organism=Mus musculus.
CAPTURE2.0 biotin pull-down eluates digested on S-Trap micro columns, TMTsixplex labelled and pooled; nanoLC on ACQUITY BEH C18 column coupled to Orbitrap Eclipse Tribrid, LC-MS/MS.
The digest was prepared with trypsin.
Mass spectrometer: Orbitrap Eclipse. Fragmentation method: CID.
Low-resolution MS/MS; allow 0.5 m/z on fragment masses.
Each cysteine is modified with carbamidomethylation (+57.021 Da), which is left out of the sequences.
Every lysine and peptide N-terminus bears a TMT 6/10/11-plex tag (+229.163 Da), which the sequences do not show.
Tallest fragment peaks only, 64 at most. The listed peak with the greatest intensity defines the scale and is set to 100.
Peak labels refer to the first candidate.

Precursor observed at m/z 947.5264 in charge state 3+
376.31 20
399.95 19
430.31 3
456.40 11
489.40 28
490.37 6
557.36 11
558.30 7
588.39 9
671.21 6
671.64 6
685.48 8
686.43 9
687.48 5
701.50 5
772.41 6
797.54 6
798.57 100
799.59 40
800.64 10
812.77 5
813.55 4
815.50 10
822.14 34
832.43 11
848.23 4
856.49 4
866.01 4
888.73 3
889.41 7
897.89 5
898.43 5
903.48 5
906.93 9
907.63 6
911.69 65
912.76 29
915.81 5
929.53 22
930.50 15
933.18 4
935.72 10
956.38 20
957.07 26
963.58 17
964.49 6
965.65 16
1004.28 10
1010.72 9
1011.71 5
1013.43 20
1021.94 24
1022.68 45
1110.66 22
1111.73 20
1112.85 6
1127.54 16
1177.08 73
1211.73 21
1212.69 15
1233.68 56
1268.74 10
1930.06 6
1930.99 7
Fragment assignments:
376.31	y1 +K
489.40	y2 +L
588.39	y3 +V
798.57	y5 +PL
399.95	y5^2
911.69	y6 +L
456.40	y6^2
1010.72	y7 +V
815.50	y14^2
866.01	y15^2 +T
557.36	b3 +TLL
686.43	b4 +E
963.58	b7 +GGY
1110.66	b8 +F
1211.73	b9 +T
1268.74	b10 +G
822.14	b14^2
1930.06	b17 +STV
965.65	b17^2
1021.94	b18^2 +L
1127.54	b20^2 +PL
1177.08	b21^2 +V
856.49	b15-H2O^2
906.93	b16-H2O^2
490.37	y2 iso1
687.48	b4 iso1
799.59	y5 iso1
912.76	y6 iso1
964.49	b7 iso1
1011.71	y7 iso1
1212.69	b9 iso1
1930.99	b17 iso1
Candidate: TLLEGGYFTGN(deam)GDSSTVLPLVLK
Probability correct: 0.90
Alternative assignments: none
Formula: C124[13C]8H212N26[15N]2O40; Calculated mass: 2839.5625 Da; Mass error: -1.8 ppm; Matched intensity: 64%; Bond coverage: 13 of 22; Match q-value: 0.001; Measured neutral mass: 2839.557 Da; Order not fixed by the main ion series: T1-L3, G5-Y7, N11-S14, S15-T16, P19-L20